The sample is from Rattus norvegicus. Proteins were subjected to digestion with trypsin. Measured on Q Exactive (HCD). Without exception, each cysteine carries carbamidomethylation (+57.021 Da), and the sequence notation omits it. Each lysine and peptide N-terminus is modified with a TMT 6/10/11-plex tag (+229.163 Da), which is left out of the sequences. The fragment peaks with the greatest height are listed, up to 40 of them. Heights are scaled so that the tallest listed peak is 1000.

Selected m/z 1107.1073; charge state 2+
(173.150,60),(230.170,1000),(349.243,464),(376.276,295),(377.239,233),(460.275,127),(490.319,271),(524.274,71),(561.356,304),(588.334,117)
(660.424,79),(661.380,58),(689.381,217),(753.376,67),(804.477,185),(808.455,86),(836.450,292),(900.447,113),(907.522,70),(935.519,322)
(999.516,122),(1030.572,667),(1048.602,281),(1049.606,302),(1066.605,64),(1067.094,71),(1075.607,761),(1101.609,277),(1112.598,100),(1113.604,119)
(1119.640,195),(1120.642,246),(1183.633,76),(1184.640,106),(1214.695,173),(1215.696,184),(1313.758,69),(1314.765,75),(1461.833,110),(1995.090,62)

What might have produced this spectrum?
FM[Oxidation]QTFVLAPEGSVANK
Reliability: 99%

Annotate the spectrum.
230.170 cleaved tag, 349.243 a1, 376.276 y1, 377.239 b1, 460.275 b2-64, 490.319 y2, 524.274 b2, 561.356 y3, 588.334 b3-64, 660.424 y4, 689.381 b4-64, 753.376 b4, 804.477 y6, 836.450 b5-64, 900.447 b5, 935.519 b6-64, 999.516 b6, 1030.572 y8, 1048.602 b7-64, 1049.606 b7-64+i, 1101.609 y9, 1112.598 b7, 1113.604 b7+i, 1119.640 b8-64, 1120.642 b8-64+i, 1183.633 b8, 1184.640 b8+i, 1214.695 y10, 1215.696 y10+i, 1313.758 y11, 1314.765 y11+i